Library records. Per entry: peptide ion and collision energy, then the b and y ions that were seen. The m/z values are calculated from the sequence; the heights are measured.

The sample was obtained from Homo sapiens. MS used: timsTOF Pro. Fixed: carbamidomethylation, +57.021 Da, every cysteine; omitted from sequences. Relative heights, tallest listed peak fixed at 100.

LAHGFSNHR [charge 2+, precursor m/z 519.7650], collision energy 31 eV
426.221 37 y3+
513.253 17 y4+
660.321 65 y5+
717.343 100 y6+
854.402 28 y7+
864.411 14 b8+
925.439 20 y8+

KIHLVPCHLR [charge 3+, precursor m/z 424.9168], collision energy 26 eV
288.203 24 y2+
341.676 22 y5++
379.245 11 b3+
391.211 10 y6++
425.262 33 y3+
447.753 11 y7++
492.329 28 b4+
516.282 15 y8++
572.824 12 y9++
585.293 32 y4+
591.398 9 b5+
682.345 100 y5+
688.450 6 b6+
781.414 17 y6+
848.481 12 b7+
894.498 26 y7+

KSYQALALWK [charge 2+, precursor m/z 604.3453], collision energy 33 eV
216.134 41 b2+
333.192 100 y2+
379.198 21 b3+
446.276 42 y3+
507.256 27 b4+
517.313 51 y4+
578.293 49 b5+
630.397 30 y5+
691.377 52 b6+
701.434 31 y6+
762.414 54 b7+
829.493 41 y7+
875.499 58 b8+
992.556 34 y8+
1061.578 23 b9+
1079.588 15 y9+

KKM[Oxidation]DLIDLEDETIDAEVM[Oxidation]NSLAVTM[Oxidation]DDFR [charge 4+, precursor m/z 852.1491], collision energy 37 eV
257.197 18 b2+
322.187 42 y2+
400.666 73 y6++
430.731 67 b7++
437.214 40 y3+
450.200 53 y7++
485.719 32 y8++
487.273 52 b8++
519.260 36 b4+
542.261 44 y9++
551.794 46 b9++
552.241 43 y4+
609.308 49 b10++
632.344 40 b5+
673.829 84 b11++
699.277 43 y5+
724.353 52 b12++
745.428 49 b6+
780.895 63 b13++
800.324 33 y6+
838.408 56 b14++
860.455 20 b7+
899.393 48 y7+
923.403 44 y16++
938.448 66 b16++
970.430 100 y8+
973.539 50 b8+
987.982 40 b17++
1030.469 48 y18++
1061.500 63 b18++
1083.514 37 y9+
1094.990 53 y19++
1102.581 50 b9+
1118.522 53 b19++
1162.038 19 b20++
1217.608 8 b10+
1254.098 39 b22++
1303.632 24 b23++
1346.651 52 b11+

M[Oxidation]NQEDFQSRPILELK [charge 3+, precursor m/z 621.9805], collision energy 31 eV
260.197 39 y2+
262.086 26 b2+
389.239 35 y3+
390.144 7 b3+
434.784 49 y7++
478.300 52 y8++
502.324 32 y4+
519.187 25 b4+
542.330 100 y9++
576.741 57 b9++
615.864 85 y10++
625.267 61 b10++
634.214 17 b5+
673.377 78 y11++
712.460 56 y6+
737.899 91 y12++
738.351 31 b12++
801.928 60 y13++
802.872 28 b13++
858.949 54 y14++
955.594 12 y8+
1083.652 16 y9+
1152.474 32 b9+

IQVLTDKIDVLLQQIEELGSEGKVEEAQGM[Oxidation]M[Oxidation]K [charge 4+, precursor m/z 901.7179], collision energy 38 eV
242.150 21 b2+
341.218 45 b3+
498.205 28 y4+
513.795 37 b9++
555.350 39 b5+
563.329 84 b10++
619.871 56 b11++
670.377 27 b6+
676.413 81 b12++
697.301 20 y6+
756.837 32 y14++
798.472 10 b7+
804.472 28 b14++
813.379 21 y15++
826.343 34 y7+
877.900 38 y16++
911.556 56 b8+
942.422 46 y17++
955.386 34 y8+
998.964 100 y18++
1062.993 44 y19++
1125.651 46 b10+
1127.022 57 y20++
1183.564 22 y21++
1238.735 22 b11+

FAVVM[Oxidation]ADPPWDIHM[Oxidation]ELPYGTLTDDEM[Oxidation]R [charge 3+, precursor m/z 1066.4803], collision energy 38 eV
219.113 46 b2+
318.181 46 b3+
417.250 40 b4+
451.197 37 y3+
564.285 23 b5+
566.224 41 y4+
635.322 22 b6+
657.288 53 y11++
750.349 100 b7+
782.299 41 y6+
847.402 37 b8+
886.395 16 b15++
895.383 34 y7+
942.937 84 b16++
1053.452 26 y9+
1130.534 38 b10+
1176.020 69 y19++
1208.571 11 b21++
1216.515 30 y10+
1224.546 65 y20++
1259.095 24 b22++
1282.059 60 y21++
1313.568 19 y11+
1317.578 10 y22++
1391.096 28 y23++
1426.652 8 y12+
1440.630 34 y24++

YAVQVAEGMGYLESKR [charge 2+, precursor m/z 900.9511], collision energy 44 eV
334.176 79 b3+
462.235 65 b4+
561.303 100 b5+
632.340 44 b6+
818.404 46 b8+
983.498 48 y8+
1169.530 32 b11+
1169.562 35 y10+
1240.599 55 y11+

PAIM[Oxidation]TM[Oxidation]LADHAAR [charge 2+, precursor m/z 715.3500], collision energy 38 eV
317.193 50 y3+
429.217 40 b4+
454.252 100 y4+
569.279 10 y5+
640.316 51 y6+
753.400 26 y7+
790.384 40 b7+
900.436 24 y8+
976.448 37 b9+
1001.483 35 y9+

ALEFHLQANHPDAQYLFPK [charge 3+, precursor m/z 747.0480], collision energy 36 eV
244.166 89 y2+
314.171 60 b3+
391.234 69 y3+
398.224 68 y6++
461.239 62 b4+
504.318 22 y4+
539.782 37 y9++
581.294 71 b10++
598.298 69 b5+
667.381 60 y5+
687.333 94 b12++
711.382 46 b6+
722.852 69 b13++
764.881 71 y13++
786.881 71 b14++
821.423 76 y14++
839.441 51 b7+
868.413 12 b15++
889.952 52 y15++
910.478 56 b8+
924.955 54 b16++
963.487 57 y16++
981.504 52 y8+
998.489 46 b17++
1024.521 22 b9+
1028.008 100 y17++
1078.557 65 y9+
1161.580 34 b10+

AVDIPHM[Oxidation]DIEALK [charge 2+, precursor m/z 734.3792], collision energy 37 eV
260.197 27 y2+
286.140 100 b3+
331.234 22 y3+
399.224 31 b4+
460.277 23 y4+
496.277 17 b5+
573.361 12 y5+
633.336 17 b6+
688.388 25 y6+
780.371 7 b7+
835.423 26 y7+
895.398 13 b8+
972.482 12 y8+
1069.535 20 y9+
1137.525 14 b10+
1208.562 8 b11+
1297.646 9 y11+